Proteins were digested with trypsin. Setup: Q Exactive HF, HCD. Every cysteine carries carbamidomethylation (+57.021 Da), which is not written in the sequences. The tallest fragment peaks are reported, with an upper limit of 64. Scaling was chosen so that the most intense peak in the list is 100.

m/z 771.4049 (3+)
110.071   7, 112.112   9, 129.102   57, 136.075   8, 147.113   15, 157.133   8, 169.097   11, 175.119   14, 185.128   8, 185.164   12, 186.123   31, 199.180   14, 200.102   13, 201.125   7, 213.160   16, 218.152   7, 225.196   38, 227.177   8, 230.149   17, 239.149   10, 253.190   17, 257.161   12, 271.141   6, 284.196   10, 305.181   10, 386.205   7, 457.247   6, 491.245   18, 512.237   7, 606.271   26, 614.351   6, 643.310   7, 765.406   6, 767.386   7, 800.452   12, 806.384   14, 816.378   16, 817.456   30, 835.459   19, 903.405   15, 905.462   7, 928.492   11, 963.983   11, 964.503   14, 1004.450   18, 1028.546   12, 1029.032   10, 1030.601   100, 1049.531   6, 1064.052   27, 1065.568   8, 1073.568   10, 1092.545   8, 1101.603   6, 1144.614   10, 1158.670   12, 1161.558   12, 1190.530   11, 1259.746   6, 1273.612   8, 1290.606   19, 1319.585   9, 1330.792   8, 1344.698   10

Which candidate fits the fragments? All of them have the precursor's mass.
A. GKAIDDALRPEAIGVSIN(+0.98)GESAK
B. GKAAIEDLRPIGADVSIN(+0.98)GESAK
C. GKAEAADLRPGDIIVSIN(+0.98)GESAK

Option: C; peptide: GKAEAADLRPGDIIVSIN(+0.98)GESAK. Match counts for b and y ions: 11 for A, 11 for B and 16 for C.

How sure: 0.99
Peaks accounted for:
147.113	y1+
218.152	y2+
305.181	y3+
491.245	y5+
606.271	y6+
806.384	y8+
905.462	y9+
835.459	y16++
928.492	y18++
1028.546	y20++
1064.052	y21++
186.123	b2+
257.161	b3+
386.205	b4+
457.247	b5+
643.310	b7+
129.102	y1-H2O+
201.125	y2-NH3+
169.097	b2-NH3+
239.149	b3-H2O+
1049.531	b11-NH3+
765.406	p-H2O+++